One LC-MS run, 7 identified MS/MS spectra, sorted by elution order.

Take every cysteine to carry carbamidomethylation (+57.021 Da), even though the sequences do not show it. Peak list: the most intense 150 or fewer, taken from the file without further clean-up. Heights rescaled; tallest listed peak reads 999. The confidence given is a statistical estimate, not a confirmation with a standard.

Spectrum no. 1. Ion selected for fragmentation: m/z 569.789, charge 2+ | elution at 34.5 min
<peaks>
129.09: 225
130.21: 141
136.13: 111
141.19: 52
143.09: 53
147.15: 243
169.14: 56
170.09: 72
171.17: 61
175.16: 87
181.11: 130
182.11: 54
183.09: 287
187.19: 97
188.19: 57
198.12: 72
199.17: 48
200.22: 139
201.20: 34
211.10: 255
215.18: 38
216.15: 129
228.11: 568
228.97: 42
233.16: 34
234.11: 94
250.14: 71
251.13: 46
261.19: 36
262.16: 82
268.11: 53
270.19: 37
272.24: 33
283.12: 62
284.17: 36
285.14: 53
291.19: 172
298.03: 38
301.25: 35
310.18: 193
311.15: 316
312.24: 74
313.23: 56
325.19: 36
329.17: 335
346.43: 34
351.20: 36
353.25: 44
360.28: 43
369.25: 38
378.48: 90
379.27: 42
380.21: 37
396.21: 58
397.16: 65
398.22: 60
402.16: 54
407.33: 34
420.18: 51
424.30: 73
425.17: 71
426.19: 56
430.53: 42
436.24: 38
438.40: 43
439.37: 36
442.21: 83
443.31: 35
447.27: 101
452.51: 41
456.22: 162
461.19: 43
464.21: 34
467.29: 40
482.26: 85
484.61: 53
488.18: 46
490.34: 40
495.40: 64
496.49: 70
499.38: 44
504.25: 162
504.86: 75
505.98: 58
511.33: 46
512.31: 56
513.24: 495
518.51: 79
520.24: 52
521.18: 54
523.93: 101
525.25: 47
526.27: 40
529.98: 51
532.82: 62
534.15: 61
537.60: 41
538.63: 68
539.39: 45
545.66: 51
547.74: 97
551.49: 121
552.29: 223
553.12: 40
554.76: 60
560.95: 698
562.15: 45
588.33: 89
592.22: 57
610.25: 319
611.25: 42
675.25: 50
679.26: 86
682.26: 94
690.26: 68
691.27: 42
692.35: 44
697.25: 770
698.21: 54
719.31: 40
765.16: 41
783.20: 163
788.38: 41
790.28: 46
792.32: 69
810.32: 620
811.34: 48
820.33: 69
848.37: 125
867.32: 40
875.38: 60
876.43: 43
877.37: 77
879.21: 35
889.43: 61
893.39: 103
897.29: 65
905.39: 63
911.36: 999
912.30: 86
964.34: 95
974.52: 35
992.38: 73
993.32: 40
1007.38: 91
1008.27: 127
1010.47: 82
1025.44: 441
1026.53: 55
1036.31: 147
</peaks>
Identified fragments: 175.16 is y1, 262.16 is y2, 420.18 is y4, 1010.47 is y10, 216.15 is b2, 353.25 is b3, 424.30 is b4, 719.31 is b7, 877.37 is b9, 964.34 is b10, 198.12 is b2-18, 325.19 is a3, 560.95 is precursor-18^2
Best candidate: KSHAHSAASSR [99%]
Calculated mass: 1137.5639 Da; Species: Salmonella phage; Observed mass: 1137.563 Da

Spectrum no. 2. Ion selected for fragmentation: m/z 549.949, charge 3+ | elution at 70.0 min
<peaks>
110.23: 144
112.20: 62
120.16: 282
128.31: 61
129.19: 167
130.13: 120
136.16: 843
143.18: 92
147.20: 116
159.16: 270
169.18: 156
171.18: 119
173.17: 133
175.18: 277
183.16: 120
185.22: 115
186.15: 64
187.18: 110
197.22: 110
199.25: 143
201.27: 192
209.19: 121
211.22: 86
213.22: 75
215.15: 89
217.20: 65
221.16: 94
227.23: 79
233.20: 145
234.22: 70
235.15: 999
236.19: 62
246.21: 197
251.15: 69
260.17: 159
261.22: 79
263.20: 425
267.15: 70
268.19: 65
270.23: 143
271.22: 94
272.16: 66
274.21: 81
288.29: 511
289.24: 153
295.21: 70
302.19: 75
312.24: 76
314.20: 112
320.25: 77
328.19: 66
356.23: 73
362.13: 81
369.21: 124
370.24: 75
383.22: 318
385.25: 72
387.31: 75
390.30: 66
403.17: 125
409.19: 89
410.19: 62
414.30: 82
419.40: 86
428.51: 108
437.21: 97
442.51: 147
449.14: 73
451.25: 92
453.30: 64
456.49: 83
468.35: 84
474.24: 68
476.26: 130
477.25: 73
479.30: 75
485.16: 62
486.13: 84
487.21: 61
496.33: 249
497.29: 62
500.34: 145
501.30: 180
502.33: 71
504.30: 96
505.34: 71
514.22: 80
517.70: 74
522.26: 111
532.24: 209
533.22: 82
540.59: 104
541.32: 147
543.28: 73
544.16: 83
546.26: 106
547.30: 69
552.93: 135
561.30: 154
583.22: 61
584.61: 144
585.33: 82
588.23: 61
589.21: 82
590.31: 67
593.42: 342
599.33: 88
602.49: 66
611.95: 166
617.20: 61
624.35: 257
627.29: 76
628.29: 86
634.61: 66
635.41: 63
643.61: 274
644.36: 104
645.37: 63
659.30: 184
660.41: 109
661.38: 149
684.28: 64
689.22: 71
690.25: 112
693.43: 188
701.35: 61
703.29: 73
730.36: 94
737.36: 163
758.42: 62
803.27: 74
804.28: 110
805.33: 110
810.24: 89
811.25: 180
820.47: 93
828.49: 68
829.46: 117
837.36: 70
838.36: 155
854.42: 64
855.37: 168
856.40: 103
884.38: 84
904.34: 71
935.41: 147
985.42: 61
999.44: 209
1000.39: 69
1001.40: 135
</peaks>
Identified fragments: 175.18 is y1, 246.21 is y2, 383.22 is y3, 496.33 is y4, 624.35 is y5, 369.21 is y6^2, 999.44 is y8, 500.34 is y8^2, 593.42 is y9^2, 263.20 is b2, 362.13 is b3, 479.30 is y4-17, 235.15 is a2, 737.36 is y6 or b12^2, 110.23 is imm. H, 136.16 is imm. Y, 159.16 is imm. W, 497.29 is y4 isotope, 1000.39 is y8 isotope
Best candidate: YVVTWDM(+15.99)LQIHAR [99%]
Calculated mass: 1646.8239 Da; Observed mass: 1646.825 Da

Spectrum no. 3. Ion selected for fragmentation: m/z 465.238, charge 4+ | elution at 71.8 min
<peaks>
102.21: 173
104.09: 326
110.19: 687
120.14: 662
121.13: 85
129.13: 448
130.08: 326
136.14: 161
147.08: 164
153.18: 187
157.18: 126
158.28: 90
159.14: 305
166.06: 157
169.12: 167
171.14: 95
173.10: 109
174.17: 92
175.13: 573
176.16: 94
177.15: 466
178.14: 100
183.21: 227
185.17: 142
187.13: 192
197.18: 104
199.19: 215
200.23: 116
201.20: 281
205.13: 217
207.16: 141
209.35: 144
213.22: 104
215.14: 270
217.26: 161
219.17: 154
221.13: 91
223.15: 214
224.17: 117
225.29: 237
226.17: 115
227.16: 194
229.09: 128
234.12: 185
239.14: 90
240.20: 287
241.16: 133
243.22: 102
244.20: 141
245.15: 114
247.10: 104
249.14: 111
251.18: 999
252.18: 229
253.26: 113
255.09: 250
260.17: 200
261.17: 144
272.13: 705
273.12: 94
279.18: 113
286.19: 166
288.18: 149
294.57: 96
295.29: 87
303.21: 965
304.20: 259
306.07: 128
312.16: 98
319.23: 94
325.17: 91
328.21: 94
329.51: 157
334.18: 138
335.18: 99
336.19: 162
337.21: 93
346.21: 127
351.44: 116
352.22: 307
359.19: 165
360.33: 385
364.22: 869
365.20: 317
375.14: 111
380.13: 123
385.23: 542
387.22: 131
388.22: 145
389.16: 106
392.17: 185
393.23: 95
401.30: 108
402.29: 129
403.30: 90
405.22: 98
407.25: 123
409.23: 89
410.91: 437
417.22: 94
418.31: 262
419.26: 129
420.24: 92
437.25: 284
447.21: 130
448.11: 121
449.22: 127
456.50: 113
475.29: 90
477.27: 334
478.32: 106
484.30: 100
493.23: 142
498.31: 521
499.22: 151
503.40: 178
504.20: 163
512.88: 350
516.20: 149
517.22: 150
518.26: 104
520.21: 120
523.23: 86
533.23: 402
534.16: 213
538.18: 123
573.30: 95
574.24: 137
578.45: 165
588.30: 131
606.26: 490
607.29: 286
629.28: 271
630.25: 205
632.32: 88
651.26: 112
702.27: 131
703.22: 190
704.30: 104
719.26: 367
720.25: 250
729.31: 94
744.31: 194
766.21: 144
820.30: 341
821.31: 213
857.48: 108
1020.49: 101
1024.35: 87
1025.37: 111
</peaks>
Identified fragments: 175.13 is y1, 303.21 is y2, 533.23 is y4, 719.26 is y5, 360.33 is y5^2, 820.30 is y6, 410.91 is y6^2, 484.30 is y7^2, 1024.35 is y8, 512.88 is y8^2, 251.18 is b2, 364.22 is b3, 477.27 is b4, 606.26 is b5, 352.22 is b6^2, 223.15 is a2, 104.09 is imm. M, 110.19 is imm. H, 120.14 is imm. F, 159.14 is imm. W, 478.32 is b4 isotope, 821.31 is y6 isotope
Best candidate: LHIIEPMGFTWDDKR [99%]
Calculated mass: 1856.9243 Da; Observed mass: 1856.923 Da

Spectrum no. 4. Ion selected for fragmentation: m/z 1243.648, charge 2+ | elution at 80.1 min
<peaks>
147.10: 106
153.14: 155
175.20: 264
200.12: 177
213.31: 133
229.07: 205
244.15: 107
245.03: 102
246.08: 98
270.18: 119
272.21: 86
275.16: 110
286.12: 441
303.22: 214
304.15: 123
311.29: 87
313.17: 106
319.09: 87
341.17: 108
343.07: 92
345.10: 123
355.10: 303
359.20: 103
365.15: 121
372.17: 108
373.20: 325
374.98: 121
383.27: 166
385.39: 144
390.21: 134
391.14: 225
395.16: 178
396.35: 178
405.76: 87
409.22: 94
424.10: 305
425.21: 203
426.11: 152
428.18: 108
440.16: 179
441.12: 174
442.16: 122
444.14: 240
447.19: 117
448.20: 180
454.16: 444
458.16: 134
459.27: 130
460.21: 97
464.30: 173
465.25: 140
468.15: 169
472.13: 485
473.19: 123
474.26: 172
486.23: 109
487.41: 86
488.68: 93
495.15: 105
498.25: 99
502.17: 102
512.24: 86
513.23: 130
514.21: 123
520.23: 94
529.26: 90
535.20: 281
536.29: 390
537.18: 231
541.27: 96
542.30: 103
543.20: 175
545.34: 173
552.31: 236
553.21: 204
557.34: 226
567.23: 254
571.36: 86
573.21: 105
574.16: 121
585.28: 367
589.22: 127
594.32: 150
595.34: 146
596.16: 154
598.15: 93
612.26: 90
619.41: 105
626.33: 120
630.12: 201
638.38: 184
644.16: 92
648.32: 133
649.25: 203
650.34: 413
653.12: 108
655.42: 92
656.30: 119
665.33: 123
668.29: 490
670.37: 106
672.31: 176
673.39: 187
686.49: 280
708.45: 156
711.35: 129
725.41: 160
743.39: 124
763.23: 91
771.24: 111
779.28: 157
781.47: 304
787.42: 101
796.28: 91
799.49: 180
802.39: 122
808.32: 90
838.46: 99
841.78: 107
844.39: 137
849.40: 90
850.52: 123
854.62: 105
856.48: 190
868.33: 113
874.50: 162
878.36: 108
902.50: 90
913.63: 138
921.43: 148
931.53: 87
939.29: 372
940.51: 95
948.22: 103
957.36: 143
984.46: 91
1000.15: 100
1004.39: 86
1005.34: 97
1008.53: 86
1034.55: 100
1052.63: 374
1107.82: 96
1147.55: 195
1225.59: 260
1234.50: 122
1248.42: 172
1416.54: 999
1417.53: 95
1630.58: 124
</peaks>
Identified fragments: 175.20 is y1, 474.26 is y4, 545.34 is y5, 673.39 is y7, 787.42 is y8, 874.50 is y9, 1147.55 is y12, 1416.54 is y15, 272.21 is b3, 557.34 is b6, 644.16 is b7, 743.39 is b8, 856.48 is b9, 957.36 is b10, 626.33 is b7-18, 725.41 is b8-18, 838.46 is b9-18, 1052.63 is b11-18, 529.26 is a6, 244.15 is a3 or y2-18, 1417.53 is y15 isotope
Best candidate: SAIPMGSVLTLPATGSESNAGAVISR [99%]
Calculated mass: 2485.2846 Da; Observed mass: 2485.281 Da

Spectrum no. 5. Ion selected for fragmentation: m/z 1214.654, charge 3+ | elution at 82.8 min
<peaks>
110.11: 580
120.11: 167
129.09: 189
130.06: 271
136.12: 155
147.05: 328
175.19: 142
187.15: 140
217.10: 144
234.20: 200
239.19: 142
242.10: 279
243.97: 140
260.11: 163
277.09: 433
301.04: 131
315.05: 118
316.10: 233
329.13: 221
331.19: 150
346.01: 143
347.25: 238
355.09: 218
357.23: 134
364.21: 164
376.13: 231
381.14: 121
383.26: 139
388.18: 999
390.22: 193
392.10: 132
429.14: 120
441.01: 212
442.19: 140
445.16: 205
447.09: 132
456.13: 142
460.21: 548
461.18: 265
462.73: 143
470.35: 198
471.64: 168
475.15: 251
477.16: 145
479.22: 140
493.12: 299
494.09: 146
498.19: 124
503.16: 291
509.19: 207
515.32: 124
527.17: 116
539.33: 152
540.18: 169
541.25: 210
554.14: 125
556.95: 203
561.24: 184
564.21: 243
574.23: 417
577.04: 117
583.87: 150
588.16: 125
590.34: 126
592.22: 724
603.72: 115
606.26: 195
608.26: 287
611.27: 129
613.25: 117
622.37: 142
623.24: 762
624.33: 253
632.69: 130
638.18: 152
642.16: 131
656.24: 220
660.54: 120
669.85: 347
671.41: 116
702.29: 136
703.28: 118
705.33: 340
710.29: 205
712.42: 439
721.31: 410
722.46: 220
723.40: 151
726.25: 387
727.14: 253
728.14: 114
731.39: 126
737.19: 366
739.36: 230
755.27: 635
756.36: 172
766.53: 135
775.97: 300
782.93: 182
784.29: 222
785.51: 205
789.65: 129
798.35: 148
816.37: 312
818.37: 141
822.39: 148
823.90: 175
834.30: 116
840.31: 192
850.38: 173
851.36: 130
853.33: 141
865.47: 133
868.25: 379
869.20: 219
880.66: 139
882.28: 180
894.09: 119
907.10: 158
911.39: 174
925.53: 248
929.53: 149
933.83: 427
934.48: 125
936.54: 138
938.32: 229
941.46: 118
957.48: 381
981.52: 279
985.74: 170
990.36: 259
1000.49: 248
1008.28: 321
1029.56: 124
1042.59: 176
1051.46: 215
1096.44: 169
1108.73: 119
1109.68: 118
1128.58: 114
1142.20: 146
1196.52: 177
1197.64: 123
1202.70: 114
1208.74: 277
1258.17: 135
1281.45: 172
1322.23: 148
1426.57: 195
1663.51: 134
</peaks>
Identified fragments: 147.05 is y1, 260.11 is y2, 331.19 is y3, 388.18 is y4, 503.16 is y5, 574.23 is y6, 702.29 is y7, 816.37 is y8, 929.53 is y9, 1000.49 is y10, 1128.58 is y11, 933.83 is y18^2, 541.25 is b6, 784.29 is b8, 583.87 is b12^2, 669.85 is b14^2, 726.25 is b15^2, 775.97 is b16^2, 957.48 is b19^2, 1008.28 is b20^2, 1108.73 is b22^2, 129.09 is y1-18, 130.06 is y1-17, 242.10 is y2-18, 798.35 is y8-18, 911.39 is y9-18, 329.13 is a4, 110.11 is imm. H
Best candidate: VAGEALSRPVVSDGIVLIHTSNGQLQALNQADGAIK [99%]
Calculated mass: 3640.9537 Da; Observed mass: 3640.940 Da

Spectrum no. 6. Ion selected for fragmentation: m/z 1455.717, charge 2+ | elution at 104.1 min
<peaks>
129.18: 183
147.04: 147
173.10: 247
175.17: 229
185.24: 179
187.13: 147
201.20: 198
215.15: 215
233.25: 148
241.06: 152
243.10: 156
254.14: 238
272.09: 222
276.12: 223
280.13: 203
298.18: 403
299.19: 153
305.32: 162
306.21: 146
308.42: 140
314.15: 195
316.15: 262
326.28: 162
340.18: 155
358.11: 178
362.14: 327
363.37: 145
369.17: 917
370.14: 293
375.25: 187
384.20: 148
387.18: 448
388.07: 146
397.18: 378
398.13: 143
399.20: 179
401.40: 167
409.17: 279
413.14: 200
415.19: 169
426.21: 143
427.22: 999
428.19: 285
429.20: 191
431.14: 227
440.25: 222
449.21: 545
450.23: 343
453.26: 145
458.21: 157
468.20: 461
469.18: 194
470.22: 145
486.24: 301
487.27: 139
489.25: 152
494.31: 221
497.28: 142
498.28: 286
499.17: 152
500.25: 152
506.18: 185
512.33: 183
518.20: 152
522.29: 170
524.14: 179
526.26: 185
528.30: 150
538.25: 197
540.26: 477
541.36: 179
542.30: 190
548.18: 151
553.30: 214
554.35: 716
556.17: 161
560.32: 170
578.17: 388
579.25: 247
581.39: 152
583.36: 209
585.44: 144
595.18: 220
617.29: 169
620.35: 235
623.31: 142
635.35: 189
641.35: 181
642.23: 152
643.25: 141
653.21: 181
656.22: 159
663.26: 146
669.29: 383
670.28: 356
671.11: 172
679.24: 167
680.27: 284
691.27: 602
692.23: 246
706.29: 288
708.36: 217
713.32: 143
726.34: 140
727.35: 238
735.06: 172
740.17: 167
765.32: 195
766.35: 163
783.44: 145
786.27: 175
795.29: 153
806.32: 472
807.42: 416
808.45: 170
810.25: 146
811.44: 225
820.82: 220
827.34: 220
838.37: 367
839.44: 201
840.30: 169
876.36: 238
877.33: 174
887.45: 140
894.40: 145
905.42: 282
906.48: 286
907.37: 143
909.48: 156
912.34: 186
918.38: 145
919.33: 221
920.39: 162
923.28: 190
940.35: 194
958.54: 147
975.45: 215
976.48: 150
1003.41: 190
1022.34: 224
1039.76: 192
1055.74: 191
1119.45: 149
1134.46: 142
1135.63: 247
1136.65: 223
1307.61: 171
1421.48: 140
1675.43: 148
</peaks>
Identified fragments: 175.17 is y1, 554.35 is y4, 669.29 is y5, 838.37 is y14^2, 375.25 is b3, 522.29 is b4, 623.31 is b5, 680.27 is b6, 827.34 is b7, 940.35 is b8, 243.10 is b2-18, 358.11 is b3-17, 663.26 is b6-17, 810.25 is b7-17, 923.28 is b8-17, 1022.34 is b9-17, 1119.45 is b10-17, 233.25 is a2, 494.31 is a4, 912.34 is a8
Best candidate: FLNFTGM(+15.99)LVPVPPGFNTYVMDHIER [90%]
Calculated mass: 2909.4244 Da; Species: Salmonella phage; Observed mass: 2909.419 Da

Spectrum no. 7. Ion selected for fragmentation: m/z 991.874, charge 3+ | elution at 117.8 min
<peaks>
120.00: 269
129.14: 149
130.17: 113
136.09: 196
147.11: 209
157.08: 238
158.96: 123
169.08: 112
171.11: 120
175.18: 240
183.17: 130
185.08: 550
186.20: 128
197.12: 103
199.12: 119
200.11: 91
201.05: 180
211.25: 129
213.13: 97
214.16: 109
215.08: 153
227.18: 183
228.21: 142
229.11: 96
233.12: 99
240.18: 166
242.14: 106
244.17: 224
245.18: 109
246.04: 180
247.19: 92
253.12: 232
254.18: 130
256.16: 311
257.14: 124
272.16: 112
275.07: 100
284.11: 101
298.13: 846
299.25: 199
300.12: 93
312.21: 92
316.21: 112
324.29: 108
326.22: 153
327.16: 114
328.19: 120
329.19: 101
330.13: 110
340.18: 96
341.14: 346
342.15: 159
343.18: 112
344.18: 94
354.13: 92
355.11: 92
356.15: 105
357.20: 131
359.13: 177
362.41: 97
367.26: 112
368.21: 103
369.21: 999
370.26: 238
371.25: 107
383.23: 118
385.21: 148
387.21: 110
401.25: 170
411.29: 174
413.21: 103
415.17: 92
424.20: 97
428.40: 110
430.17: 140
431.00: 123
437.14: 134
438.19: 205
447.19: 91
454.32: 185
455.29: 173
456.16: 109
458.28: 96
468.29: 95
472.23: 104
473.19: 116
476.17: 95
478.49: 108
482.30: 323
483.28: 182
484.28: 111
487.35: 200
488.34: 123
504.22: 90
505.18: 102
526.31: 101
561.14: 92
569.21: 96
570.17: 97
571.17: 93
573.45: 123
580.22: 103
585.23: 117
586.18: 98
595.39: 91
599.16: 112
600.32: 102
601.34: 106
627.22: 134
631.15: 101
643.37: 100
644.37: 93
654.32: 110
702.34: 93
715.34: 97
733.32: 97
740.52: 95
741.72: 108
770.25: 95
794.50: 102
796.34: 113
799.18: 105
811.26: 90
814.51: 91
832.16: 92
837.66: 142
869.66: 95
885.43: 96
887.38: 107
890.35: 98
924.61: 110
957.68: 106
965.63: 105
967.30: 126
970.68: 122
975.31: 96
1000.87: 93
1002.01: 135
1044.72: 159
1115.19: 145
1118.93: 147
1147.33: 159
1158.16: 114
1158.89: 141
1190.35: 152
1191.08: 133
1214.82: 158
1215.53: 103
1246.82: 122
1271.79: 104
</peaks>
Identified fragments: 147.11 is y1, 359.13 is y3, 430.17 is y4, 487.35 is y5, 837.66 is y15^2, 965.63 is y17^2, 1044.72 is y19^2, 1246.82 is y23^2, 185.08 is b2, 298.13 is b3, 369.21 is b4, 482.30 is b5, 595.39 is b6, 341.14 is y3-18, 413.21 is y4-17, 157.08 is a2, 120.00 is imm. F, 370.26 is b4 isotope
Best candidate: LALAILSGM(+15.99)SAQQFVNAVEREELGALVK [90%]
Calculated mass: 2972.6005 Da; Observed mass: 2972.600 Da

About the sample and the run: Sample origin: Salmonella phage SPN3US. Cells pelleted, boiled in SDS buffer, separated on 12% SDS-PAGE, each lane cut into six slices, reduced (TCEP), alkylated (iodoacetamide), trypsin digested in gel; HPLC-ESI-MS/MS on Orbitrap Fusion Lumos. Conditions of this sample: material: cells; medium: M9CA medium with glucose. enzyme=trypsin. The instrument in this experiment was Orbitrap Fusion Lumos. MS2 resolution: low (0.5 m/z tolerance).